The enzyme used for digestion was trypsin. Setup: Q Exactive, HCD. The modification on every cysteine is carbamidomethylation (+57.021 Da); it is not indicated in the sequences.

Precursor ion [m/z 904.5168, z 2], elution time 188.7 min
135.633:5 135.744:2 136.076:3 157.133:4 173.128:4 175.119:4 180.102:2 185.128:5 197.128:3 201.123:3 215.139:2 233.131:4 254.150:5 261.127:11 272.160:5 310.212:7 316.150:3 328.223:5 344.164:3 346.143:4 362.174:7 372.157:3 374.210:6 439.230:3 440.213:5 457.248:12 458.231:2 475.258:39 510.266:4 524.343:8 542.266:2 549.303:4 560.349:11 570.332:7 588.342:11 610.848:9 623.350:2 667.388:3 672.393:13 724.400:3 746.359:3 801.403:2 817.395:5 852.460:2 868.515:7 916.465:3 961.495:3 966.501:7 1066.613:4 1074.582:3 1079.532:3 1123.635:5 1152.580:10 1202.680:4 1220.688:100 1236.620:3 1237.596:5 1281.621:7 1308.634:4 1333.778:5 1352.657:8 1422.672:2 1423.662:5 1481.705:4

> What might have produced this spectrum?
LTLM(+15.99)IPGPTPVPESVLK
Estimated confidence: 0.99
Other candidates: nothing close

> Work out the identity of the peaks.
1220.688 is y_12; 475.258 is b_4; 672.393 is y_6; 457.248 is b_4-H2O; 261.127 is LM(+15.99) internal; 560.349 is a_5; 588.342 is b_5; 610.848 is y_12^2; 524.343 is b_5-CH4SO; 362.174 is TLM(+15.99) internal; 868.515 is y_8; 570.332 is b_5-H2O; 310.212 is b_3-H2O; 374.210 is LM(+15.99)I internal; 1333.778 is y_13; 1123.635 is y_11; 328.223 is b_3; 1066.613 is y_10; 233.131 is LM(+15.99)-CO internal; 549.303 is PGPTPV internal; 1202.680 is y_12-H2O; 667.388 is y_13^2; 724.400 is b_7-H2O; 316.150 is ESV internal; 344.164 is TLM(+15.99)-H2O internal; 197.128 is b_2-H2O; 215.139 is b_2
Probable second peptide in the scan: GASLEAEWNQTLATYR [z=2] - 175.119 is y_1; 439.230 is y_3; 510.266 is y_4; 623.350 is y_5; 852.460 is y_7; 966.501 is y_8; 1152.580 is y_9; 1281.621 is y_10; 1352.657 is y_11; 1481.705 is y_12